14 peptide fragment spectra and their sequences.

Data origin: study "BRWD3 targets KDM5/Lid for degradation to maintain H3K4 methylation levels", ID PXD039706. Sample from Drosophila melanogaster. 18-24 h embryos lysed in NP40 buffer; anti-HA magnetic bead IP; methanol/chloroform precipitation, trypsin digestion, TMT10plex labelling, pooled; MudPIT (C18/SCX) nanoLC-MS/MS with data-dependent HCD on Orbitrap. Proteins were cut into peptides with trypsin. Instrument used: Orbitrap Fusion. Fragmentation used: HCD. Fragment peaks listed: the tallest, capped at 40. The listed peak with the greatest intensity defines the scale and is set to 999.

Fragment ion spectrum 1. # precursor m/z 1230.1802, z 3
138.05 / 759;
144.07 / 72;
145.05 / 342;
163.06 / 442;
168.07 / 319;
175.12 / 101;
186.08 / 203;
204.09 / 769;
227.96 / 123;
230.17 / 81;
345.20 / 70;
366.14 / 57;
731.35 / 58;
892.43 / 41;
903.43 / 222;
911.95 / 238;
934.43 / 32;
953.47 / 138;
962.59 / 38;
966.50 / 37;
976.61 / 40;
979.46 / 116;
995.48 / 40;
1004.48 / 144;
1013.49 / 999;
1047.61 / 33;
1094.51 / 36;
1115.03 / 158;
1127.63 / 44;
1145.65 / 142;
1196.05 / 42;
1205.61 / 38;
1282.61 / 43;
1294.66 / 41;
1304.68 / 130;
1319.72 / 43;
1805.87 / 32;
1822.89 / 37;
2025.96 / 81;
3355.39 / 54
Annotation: 175.12 y(1) +R, 892.43 y(8), 979.46 y(9) +S, 345.20 b(1) +(tmt)-D, 731.35 b(5), 138.05 HexNAc fragment oxonium, 144.07 HexNAc fragment oxonium, 168.07 HexNAc-2H2O oxonium, 186.08 HexNAc-H2O oxonium, 204.09 HexNAc oxonium, 366.14 HexHexNAc oxonium, 911.95 Y0 2+, 1013.49 Y1 2+, 1115.03 Y2 2+, 1196.05 Y3 2+, 1822.89 Y0, 2025.96 Y1, 230.17 whole tag
Rank 1: (tmt)-DTNGN(HexNAc2Hex9)ISTSNMNAVR at M+1, fairly high, 90%
Mods: a TMT 6/10/11-plex tag on the N-terminus and an N-glycan of composition HexNAc2Hex9 on N5
Calculated mass: 3686.5184 Da
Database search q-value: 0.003

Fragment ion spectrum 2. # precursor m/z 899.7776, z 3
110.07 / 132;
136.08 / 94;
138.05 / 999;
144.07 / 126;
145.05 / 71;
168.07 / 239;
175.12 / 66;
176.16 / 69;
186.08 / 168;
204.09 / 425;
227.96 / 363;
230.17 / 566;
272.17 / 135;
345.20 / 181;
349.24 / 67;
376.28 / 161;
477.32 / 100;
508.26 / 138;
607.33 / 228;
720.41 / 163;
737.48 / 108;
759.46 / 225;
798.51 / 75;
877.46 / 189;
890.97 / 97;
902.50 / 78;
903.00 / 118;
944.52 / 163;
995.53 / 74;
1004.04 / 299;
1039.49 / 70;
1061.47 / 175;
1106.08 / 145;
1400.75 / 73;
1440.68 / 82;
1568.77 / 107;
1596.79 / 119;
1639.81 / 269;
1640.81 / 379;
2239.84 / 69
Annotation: 175.12 y(1) +R, 272.17 y(2) +P, 345.20 b(1) +(tmt)-D, 508.26 b(2) +Y, 607.33 b(3) +V, 720.41 b(4) +I, 138.05 HexNAc fragment oxonium, 144.07 HexNAc fragment oxonium, 168.07 HexNAc-2H2O oxonium, 186.08 HexNAc-H2O oxonium, 204.09 HexNAc oxonium, 902.50 Y0 2+, 1004.04 Y1 2+, 110.07 Imm-H, 136.08 Imm-Y, 230.17 whole tag, 903.00 Y0 2+ isotope
Rank 1: (tmt)-DYVIYAN(HexNAc2Hex3)LTHLPR at M+1, fairly high, 90%
Mods: a TMT 6/10/11-plex tag on the N-terminus and an N-glycan of composition HexNAc2Hex3 on N7
Calculated mass: 2695.3054 Da
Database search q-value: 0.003

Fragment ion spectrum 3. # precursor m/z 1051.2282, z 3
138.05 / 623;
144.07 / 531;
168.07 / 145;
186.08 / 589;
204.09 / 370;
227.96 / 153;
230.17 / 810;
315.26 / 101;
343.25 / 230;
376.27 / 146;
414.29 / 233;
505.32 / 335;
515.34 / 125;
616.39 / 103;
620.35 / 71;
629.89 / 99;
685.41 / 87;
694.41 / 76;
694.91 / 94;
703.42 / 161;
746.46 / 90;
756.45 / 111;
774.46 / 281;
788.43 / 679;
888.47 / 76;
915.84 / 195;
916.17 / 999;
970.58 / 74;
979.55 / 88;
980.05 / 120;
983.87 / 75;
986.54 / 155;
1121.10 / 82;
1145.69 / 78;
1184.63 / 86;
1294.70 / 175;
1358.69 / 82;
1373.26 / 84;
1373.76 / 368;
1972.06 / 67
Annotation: 376.27 y(1) +K(tmt), 505.32 y(2) +E, 620.35 y(3) +D, 788.43 y(5) +PA, 1145.69 y(6) +K(tmt), 629.89 y(7) 2+ +L, 694.41 y(8) 2+ +E, 888.47 y(12) 2+, 1972.06 y(14) +PV, 986.54 y(14) 2+, 343.25 b(1) +(tmt)-L, 414.29 b(2) +A, 515.34 b(3) +T, 616.39 b(4) +T, 703.42 b(5) +S, 774.46 b(6) +A, 970.58 b(8) +PV, 1358.69 b(12), 979.55 b(15) 2+ +ELK(tmt), 1121.10 b(18) 2+ +PAD, 685.41 b(5)-H2O, 756.45 b(6)-H2O, 315.26 a(1), 746.46 a(6), 138.05 HexNAc fragment oxonium, 144.07 HexNAc fragment oxonium, 168.07 HexNAc-2H2O oxonium, 186.08 HexNAc-H2O oxonium, 204.09 HexNAc oxonium, 915.84 Y0 3+, 1373.26 Y0 2+, 230.17 whole tag, 694.91 y(8) 2+ isotope, 980.05 b(15) 2+ isotope
Rank 1: (tmt)-LATTSAPVSGEDELK(tmt)PADEK(tmt) and O-linked sugar of composition HexNAc2 (+406.159 Da), position not fixed by the fragments, fairly high, 90%

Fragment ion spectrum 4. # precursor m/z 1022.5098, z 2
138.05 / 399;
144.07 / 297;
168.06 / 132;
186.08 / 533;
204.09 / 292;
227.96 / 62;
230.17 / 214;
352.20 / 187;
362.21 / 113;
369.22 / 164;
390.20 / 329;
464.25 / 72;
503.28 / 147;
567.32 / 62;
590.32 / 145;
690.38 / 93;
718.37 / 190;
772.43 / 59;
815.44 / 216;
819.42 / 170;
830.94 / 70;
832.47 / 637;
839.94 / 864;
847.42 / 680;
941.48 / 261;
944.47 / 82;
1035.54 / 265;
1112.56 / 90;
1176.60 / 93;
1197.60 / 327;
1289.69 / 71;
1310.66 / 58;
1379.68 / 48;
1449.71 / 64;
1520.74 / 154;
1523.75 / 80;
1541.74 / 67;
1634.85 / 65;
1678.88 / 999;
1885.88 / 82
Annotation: 369.22 y(3) +PPR, 567.32 y(5) +PT, 832.47 y(8) +PPA, 1176.60 y(11) +SQE, 1289.69 y(12) +L, 390.20 b(1) +(tmt)-C(cam), 503.28 b(2) +L, 590.32 b(3) +S, 718.37 b(4) +Q, 847.42 b(5) +E, 944.47 b(6) +P, 1112.56 b(8) +PA, 1310.66 b(10) +PT, 352.20 y(3)-NH3, 815.44 y(8)-NH3, 362.21 a(1), 690.38 a(4), 819.42 a(5), 138.05 HexNAc fragment oxonium, 144.07 HexNAc fragment oxonium, 168.06 HexNAc-2H2O oxonium, 186.08 HexNAc-H2O oxonium, 204.09 HexNAc oxonium, 839.94 Y0 2+, 941.48 Y1 2+, 1678.88 Y0, 464.25 internal PPAPT, 230.17 whole tag
Rank 1: (tmt)-C(cam)LSQEPPAPTPPR with O-linked sugar of composition HexNAc1Hex1 (+365.132 Da) (unlocalised), fairly high, 90%

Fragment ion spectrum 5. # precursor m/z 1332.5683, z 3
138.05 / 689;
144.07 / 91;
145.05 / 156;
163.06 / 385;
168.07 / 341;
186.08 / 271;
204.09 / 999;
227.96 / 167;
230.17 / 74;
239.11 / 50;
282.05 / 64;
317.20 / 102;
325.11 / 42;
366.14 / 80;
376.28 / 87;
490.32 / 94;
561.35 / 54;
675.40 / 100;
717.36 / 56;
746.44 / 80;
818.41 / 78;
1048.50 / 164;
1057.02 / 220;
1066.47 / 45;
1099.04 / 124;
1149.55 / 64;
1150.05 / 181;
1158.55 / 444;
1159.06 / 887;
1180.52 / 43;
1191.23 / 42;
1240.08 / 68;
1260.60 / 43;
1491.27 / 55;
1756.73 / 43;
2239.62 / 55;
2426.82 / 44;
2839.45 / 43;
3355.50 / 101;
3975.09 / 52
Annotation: 376.28 y(1) +K(tmt), 490.32 y(2) +N, 561.35 y(3) +A, 675.40 y(4) +N, 746.44 y(5) +A, 317.20 b(1) +(tmt)-S, 717.36 b(5), 818.41 b(6) +T, 138.05 HexNAc fragment oxonium, 144.07 HexNAc fragment oxonium, 168.07 HexNAc-2H2O oxonium, 186.08 HexNAc-H2O oxonium, 204.09 HexNAc oxonium, 366.14 HexHexNAc oxonium, 1057.02 Y0 2+, 1158.55 Y1 2+, 230.17 whole tag, 1159.06 Y1 2+ isotope
Rank 1: (tmt)-SPSSETC(cam)SNSTANANK(tmt), glycosylated (about 1882 Da of glycan, composition uncertain), taking the precursor as the M+1 isotope peak, fairly high, 90%

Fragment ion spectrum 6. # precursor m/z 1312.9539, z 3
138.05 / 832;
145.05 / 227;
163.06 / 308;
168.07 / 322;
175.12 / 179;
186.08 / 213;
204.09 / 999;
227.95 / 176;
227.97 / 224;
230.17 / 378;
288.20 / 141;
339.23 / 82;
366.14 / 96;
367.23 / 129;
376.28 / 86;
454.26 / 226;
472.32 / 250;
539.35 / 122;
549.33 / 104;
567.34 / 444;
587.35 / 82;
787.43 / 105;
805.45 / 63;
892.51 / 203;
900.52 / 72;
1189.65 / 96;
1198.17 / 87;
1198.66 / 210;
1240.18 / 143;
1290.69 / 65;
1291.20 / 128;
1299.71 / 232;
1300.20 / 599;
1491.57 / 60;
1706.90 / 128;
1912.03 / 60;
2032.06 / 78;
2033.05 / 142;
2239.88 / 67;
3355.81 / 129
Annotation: 175.12 y(1) +R, 288.20 y(2) +L, 472.32 y(4) +AL, 587.35 y(5) +D, 787.43 y(7) +AE, 900.52 y(8) +L, 367.23 b(1) +(tmt)-H, 454.26 b(2) +S, 567.34 b(3) +L, 892.51 b(6) +PID, 549.33 b(3)-H2O, 339.23 a(1), 539.35 a(3), 138.05 HexNAc fragment oxonium, 168.07 HexNAc-2H2O oxonium, 186.08 HexNAc-H2O oxonium, 204.09 HexNAc oxonium, 366.14 HexHexNAc oxonium, 1198.17 Y0 2+, 1299.71 Y1 2+, 230.17 whole tag, 1198.66 Y0 2+ isotope, 1300.20 Y1 2+ isotope
Rank 1: (tmt)-HSLPIDLN(HexNAc2Hex7)FTQLAEDALLR at M+1, fairly high, 90%
Mods: a TMT 6/10/11-plex tag on the N-terminus and an N-glycan of composition HexNAc2Hex7 on N8
Calculated mass: 3934.8395 Da
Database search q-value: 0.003

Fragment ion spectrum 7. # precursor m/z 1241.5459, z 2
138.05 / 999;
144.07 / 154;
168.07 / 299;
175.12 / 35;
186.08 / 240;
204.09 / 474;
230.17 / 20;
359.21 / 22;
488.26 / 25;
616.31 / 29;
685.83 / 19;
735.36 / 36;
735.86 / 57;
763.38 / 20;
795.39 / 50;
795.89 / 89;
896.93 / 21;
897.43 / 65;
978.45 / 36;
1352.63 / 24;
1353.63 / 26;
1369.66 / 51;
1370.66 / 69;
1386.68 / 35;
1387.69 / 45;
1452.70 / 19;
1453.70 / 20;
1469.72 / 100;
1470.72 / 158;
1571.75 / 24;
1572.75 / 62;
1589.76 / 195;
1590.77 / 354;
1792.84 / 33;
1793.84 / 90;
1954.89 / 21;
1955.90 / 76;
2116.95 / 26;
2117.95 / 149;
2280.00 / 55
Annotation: 175.12 y(1) +R, 359.21 b(1) +(tmt)-E, 488.26 b(2) +E, 616.31 b(3) +Q, 763.38 b(4) +F, 138.05 HexNAc fragment oxonium, 144.07 HexNAc fragment oxonium, 168.07 HexNAc-2H2O oxonium, 186.08 HexNAc-H2O oxonium, 204.09 HexNAc oxonium, 795.39 Y1 2+, 896.93 Y2 2+, 1386.68 Y0, 1589.76 Y1, 1792.84 Y2, 1954.89 Y3, 2116.95 Y4, 230.17 whole tag, 795.89 Y1 2+ isotope, 1387.69 Y0 isotope, 1590.77 Y1 isotope
Rank 1: (tmt)-EEQFN(HexNAc3Hex3)STFR, fairly high, 90%
Mods: a TMT 6/10/11-plex tag on the N-terminus and an N-glycan of composition HexNAc3Hex3 on N5
Calculated mass: 2481.0744 Da
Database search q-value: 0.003

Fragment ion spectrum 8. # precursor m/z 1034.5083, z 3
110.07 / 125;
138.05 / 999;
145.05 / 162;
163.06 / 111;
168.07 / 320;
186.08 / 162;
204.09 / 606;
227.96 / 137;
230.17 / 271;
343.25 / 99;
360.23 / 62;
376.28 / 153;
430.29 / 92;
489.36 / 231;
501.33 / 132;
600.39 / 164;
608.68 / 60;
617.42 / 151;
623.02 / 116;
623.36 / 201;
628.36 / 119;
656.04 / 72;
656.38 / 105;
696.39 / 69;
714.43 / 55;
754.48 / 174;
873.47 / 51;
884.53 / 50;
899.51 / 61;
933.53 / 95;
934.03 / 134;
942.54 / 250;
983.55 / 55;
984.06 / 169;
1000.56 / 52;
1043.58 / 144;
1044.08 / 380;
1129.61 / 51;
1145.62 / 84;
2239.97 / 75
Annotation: 376.28 y(1) +K(tmt), 489.36 y(2) +L, 617.42 y(3) +Q, 754.48 y(4) +H, 343.25 b(1) +(tmt)-I, 430.29 b(2) +S, 501.33 b(3) +A, 600.39 b(4) +V, 714.43 b(5) +N, 899.51 b(7) +NA, 1000.56 b(8) +T, 1129.61 b(9) +E, 138.05 HexNAc fragment oxonium, 168.07 HexNAc-2H2O oxonium, 186.08 HexNAc-H2O oxonium, 204.09 HexNAc oxonium, 628.36 Y0 3+, 1043.58 Y1 2+, 110.07 Imm-H, 230.17 whole tag, 1044.08 Y1 2+ isotope
Rank 1: (tmt)-ISAVNN(HexNAc2Hex5)ATEHQLK(tmt) at M+2, fairly high, 90%
Mods: a TMT 6/10/11-plex tag on the N-terminus, an N-glycan of composition HexNAc2Hex5 on N6 and a TMT 6/10/11-plex tag on K13
Calculated mass: 3098.4907 Da
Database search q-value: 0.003

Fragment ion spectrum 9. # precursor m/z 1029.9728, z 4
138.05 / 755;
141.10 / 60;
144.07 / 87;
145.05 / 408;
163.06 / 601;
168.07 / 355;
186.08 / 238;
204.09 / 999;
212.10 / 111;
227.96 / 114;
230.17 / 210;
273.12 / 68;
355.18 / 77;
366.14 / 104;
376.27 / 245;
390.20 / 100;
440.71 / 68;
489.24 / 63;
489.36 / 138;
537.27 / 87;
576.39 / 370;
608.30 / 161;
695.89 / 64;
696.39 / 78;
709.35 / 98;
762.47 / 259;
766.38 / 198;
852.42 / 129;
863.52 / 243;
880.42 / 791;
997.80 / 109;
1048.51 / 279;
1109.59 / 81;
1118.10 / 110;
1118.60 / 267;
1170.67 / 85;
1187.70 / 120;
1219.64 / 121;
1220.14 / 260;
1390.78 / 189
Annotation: 376.27 y(1) +K(tmt), 489.36 y(2) +L, 576.39 y(3) +S, 762.47 y(4) +W, 863.52 y(5) +T, 1187.70 y(8) +PNI, 390.20 b(1) +(tmt)-C(cam), 537.27 b(2) +F, 608.30 b(3) +A, 709.35 b(4) +T, 766.38 b(5) +G, 880.42 b(6) +N, 1048.51 b(8) +PA, 1170.67 y(8)-NH3, 852.42 a(6), 138.05 HexNAc fragment oxonium, 144.07 HexNAc fragment oxonium, 168.07 HexNAc-2H2O oxonium, 186.08 HexNAc-H2O oxonium, 204.09 HexNAc oxonium, 366.14 HexHexNAc oxonium, 1118.10 Y0 2+, 1219.64 Y1 2+, 212.10 internal NP, 273.12 internal TGN, 230.17 whole tag, 1118.60 Y0 2+ isotope, 1220.14 Y1 2+ isotope
Rank 1: (tmt)-C(cam)FATGNPAPNITWSLK(tmt) with an N-glycan of about 1882 Da, composition not settled, fairly high, 90%

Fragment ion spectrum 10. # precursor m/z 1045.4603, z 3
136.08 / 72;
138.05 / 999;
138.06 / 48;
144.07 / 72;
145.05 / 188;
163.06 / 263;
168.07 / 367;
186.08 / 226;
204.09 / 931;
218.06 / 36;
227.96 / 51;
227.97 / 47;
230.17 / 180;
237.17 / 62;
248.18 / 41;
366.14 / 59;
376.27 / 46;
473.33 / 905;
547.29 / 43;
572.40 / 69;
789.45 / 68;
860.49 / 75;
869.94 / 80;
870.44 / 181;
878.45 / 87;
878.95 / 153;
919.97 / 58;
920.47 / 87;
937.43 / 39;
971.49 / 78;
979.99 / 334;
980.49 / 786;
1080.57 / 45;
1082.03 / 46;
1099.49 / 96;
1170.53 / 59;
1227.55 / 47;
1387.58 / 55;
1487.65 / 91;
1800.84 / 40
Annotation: 376.27 y(1) +K(tmt), 473.33 y(2) +P, 237.17 y(2) 2+, 572.40 y(3) +V, 789.45 y(5) +GC(cam), 860.49 y(6) +A, 1080.57 y(8) +GY, 138.05 HexNAc fragment oxonium, 144.07 HexNAc fragment oxonium, 168.07 HexNAc-2H2O oxonium, 186.08 HexNAc-H2O oxonium, 204.09 HexNAc oxonium, 366.14 HexHexNAc oxonium, 878.45 Y0 2+, 979.99 Y1 2+, 218.06 internal GC(cam), 136.08 Imm-Y, 230.17 whole tag, 878.95 Y0 2+ isotope
Rank 1: (tmt)-N(HexNAc2Hex6)C(cam)TAGYAGC(cam)VPK(tmt), fairly high, 90%
Mods: a TMT 6/10/11-plex tag on the N-terminus, an N-glycan of composition HexNAc2Hex6 on N1, carbamidomethylation on C2, carbamidomethylation on C9 and a TMT 6/10/11-plex tag on K12
Calculated mass: 3133.3606 Da
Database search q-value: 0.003

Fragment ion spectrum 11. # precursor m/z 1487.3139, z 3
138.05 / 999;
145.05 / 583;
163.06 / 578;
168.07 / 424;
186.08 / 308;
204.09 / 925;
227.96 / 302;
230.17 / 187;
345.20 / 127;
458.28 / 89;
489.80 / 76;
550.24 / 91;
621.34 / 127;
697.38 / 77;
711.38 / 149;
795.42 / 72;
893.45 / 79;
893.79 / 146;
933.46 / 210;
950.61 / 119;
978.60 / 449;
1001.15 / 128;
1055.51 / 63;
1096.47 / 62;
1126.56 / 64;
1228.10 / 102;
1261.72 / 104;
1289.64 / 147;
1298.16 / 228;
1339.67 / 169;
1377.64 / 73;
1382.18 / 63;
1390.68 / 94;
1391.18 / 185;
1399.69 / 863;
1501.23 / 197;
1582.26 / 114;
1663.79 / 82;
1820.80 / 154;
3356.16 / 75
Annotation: 550.24 y(5), 345.20 b(1) +(tmt)-D, 458.28 b(2) +I, 621.34 b(3) +Y, 978.60 b(4) +K(tmt), 489.80 b(4) 2+, 1261.72 b(7) +PGE, 711.38 b(8) 2+ +C(cam), 795.42 b(10) 2+ +PA, 950.61 a(4), 138.05 HexNAc fragment oxonium, 168.07 HexNAc-2H2O oxonium, 186.08 HexNAc-H2O oxonium, 204.09 HexNAc oxonium, 933.46 Y1 3+, 1001.15 Y2 3+, 1298.16 Y0 2+, 1399.69 Y1 2+, 1501.23 Y2 2+, 1582.26 Y3 2+, 230.17 whole tag
Rank 1: (tmt)-DIYK(tmt)PGEC(cam)PALSAN(HexNAc2Hex9)ASGC(cam)AR, fairly high, 90%
Mods: a TMT 6/10/11-plex tag on the N-terminus, a TMT 6/10/11-plex tag on K4, carbamidomethylation on C8, an N-glycan of composition HexNAc2Hex9 on N14 and carbamidomethylation on C18
Calculated mass: 4458.9328 Da
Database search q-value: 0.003

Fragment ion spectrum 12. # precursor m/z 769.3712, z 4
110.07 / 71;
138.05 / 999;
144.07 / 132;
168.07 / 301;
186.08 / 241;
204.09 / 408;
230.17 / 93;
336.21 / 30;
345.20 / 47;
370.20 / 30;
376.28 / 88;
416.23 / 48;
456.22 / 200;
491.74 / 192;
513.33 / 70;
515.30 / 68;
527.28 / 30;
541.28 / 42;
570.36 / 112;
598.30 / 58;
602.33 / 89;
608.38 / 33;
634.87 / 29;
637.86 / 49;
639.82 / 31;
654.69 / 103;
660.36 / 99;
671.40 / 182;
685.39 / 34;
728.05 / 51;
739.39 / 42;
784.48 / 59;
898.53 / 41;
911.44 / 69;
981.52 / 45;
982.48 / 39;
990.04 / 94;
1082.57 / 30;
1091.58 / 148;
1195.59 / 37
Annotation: 376.28 y(1) +K(tmt), 513.33 y(2) +H, 570.36 y(3) +G, 671.40 y(4) +T, 336.21 y(4) 2+, 784.48 y(5) +I, 898.53 y(6) +N, 345.20 b(1) +(tmt)-D, 416.23 b(2) +A, 515.30 b(3) +V, 602.33 b(4) +S, 739.39 b(5) +H, 370.20 b(5) 2+, 911.44 b(7) +GD, 456.22 b(7) 2+, 982.48 b(8) +A, 491.74 b(8) 2+, 541.28 b(9) 2+ +V, 1195.59 b(10) +N, 598.30 b(10) 2+, 138.05 HexNAc fragment oxonium, 144.07 HexNAc fragment oxonium, 168.07 HexNAc-2H2O oxonium, 186.08 HexNAc-H2O oxonium, 204.09 HexNAc oxonium, 660.36 Y0 3+, 728.05 Y1 3+, 990.04 Y0 2+, 1091.58 Y1 2+, 110.07 Imm-H, 230.17 whole tag
Rank 1: (tmt)-DAVSHGDAVN(HexNAc3Hex3)ITGHK(tmt), fairly high, 90%
Mods: a TMT 6/10/11-plex tag on the N-terminus, an N-glycan of composition HexNAc3Hex3 on N10 and a TMT 6/10/11-plex tag on K15
Calculated mass: 3073.4604 Da
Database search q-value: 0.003

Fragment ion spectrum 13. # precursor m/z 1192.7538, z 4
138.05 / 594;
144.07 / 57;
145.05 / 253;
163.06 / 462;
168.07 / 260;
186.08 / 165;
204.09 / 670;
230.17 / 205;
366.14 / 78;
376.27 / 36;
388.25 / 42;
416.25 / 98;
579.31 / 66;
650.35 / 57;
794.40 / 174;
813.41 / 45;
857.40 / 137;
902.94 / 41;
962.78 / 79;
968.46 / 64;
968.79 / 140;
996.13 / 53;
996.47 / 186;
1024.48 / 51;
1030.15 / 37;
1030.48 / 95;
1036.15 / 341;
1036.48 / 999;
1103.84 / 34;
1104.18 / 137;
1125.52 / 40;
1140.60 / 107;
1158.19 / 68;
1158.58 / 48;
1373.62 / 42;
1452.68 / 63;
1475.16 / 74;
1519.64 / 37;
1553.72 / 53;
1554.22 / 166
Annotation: 376.27 y(1) +K(tmt), 650.35 y(4) +GGC(cam), 813.41 y(5) +Y, 1158.58 y(8) +PFT, 794.40 y(11) 2+ +IC(cam)R, 416.25 b(1) +(tmt)-W, 579.31 b(2) +Y, 857.40 b(4) +YD, 388.25 a(1), 138.05 HexNAc fragment oxonium, 144.07 HexNAc fragment oxonium, 168.07 HexNAc-2H2O oxonium, 186.08 HexNAc-H2O oxonium, 204.09 HexNAc oxonium, 366.14 HexHexNAc oxonium, 968.46 Y0 3+, 1036.15 Y1 3+, 1103.84 Y2 3+, 1553.72 Y1 2+, 230.17 whole tag, 968.79 Y0 3+ isotope, 1036.48 Y1 3+ isotope, 1554.22 Y1 2+ isotope
Rank 1: (tmt)-WYYDN(HexNAc2Hex9)ETDIC(cam)RPFTYGGC(cam)K(tmt), fairly high, 90%
Mods: a TMT 6/10/11-plex tag on the N-terminus, an N-glycan of composition HexNAc2Hex9 on N5, carbamidomethylation on C10, carbamidomethylation on C18 and a TMT 6/10/11-plex tag on K19
Calculated mass: 4766.9802 Da
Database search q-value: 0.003

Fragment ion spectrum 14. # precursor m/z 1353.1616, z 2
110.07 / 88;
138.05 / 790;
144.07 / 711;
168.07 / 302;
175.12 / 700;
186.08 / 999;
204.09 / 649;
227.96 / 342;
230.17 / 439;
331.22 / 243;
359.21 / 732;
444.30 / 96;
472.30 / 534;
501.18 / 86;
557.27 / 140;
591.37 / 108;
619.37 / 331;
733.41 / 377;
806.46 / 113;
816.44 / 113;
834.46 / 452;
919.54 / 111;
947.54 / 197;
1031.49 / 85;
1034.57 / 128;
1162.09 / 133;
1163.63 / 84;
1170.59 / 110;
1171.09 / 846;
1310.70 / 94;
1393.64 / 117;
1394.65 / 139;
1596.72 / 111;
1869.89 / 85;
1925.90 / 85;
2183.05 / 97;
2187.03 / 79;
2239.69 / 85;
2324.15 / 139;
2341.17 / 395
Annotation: 175.12 y(1) +R, 1031.49 y(10), 1393.64 y(13) +SQF, 359.21 b(1) +(tmt)-E, 472.30 b(2) +L, 619.37 b(3) +F, 733.41 b(4) +N, 834.46 b(5) +T, 947.54 b(6) +I, 1034.57 b(7) +S, 816.44 b(5)-H2O, 331.22 a(1), 444.30 a(2), 591.37 a(3), 806.46 a(5), 919.54 a(6), 138.05 HexNAc fragment oxonium, 144.07 HexNAc fragment oxonium, 168.07 HexNAc-2H2O oxonium, 186.08 HexNAc-H2O oxonium, 204.09 HexNAc oxonium, 1170.59 Y0 2+, 230.17 whole tag, 1394.65 y(13) isotope
Rank 1: (tmt)-ELFNTISQFGNNANAVTDR with O-linked sugar of composition HexNAc1Hex1 (+365.132 Da); the site is not settled, fairly high, 90%